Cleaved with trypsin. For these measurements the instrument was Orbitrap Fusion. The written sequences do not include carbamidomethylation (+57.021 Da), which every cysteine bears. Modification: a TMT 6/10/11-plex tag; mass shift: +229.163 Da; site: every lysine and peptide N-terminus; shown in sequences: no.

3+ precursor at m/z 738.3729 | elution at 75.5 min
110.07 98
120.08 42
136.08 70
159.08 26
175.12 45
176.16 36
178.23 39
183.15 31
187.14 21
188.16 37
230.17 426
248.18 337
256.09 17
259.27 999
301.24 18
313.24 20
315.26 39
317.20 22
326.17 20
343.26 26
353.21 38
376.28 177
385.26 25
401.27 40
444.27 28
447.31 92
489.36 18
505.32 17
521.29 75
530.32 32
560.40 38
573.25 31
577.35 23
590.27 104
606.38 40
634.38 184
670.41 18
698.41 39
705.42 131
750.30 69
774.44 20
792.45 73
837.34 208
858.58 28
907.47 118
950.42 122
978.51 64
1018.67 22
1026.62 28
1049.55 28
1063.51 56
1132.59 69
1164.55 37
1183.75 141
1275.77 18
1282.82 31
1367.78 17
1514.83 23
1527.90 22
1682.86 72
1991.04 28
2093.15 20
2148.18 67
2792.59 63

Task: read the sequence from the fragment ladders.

With m/z 738.3729 and charge 3+, the precursor has a neutral mass of 2212.097 Da.

y ladder as read from the C-terminus, with water plus a proton (19.018) as the base:
y1 175.12: +156.10 = R
y(n) 590.27: +415.15 = a gap that this step does not resolve
y(n) 750.30: +160.03 = C(+57.02)
y(n) 837.34: +87.04 = S
y(n) 950.42: +113.08 = L/I
y(n) 1063.51: +113.09 = L/I
y(n) 1164.55: +101.04 = T
Beyond the last y ion, up to the whole peptide (MH+): 1048.55 = a gap that this step does not resolve

Beginning at a proton (1.007), read the b ions from the N-terminus:
b1 317.20: +316.19 = S with the terminal +229.16
b3 521.29: +204.09 = perhaps F + G (order unknown)
b4 634.38: +113.09 = L/I
b5 705.42: +71.04 = A
b6 792.45: +87.03 = S
b7 907.47: +115.02 = a gap consistent with D
b8 978.51: +71.04 = A
b9 1049.55: +71.04 = A

What the steps support is S(204.09 Da)LAS(115.02 Da)AATLLSC(415.15 Da)R; they leave the rest open. L stands for leucine or isoleucine, which have the same mass.

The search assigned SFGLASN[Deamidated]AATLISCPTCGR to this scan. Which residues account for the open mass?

204.09 Da is FG, whose residues add up to 204.090.
115.02 Da is N[Deamidated], whose residues add up to 115.027.
415.15 Da is PTC[Carbamidomethyl]G, whose residues add up to 415.153.
Total: 2212.082 Da calculated, 2212.097 Da from the precursor.

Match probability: 0.99
Fragment ions:
  120.08 F immonium
  175.12 y1
  230.17 tag ion
  317.20 b1
  521.29 b3
  573.25 y5-17
  590.27 y5
  606.38 a4
  634.38 b4
  705.42 b5
  750.30 y6
  774.44 b6-18
  792.45 b6
  837.34 y7
  907.47 b7
  950.42 y8
  978.51 b8
  1049.55 b9
  1063.51 y9
  1132.59 b10-18
  1164.55 y10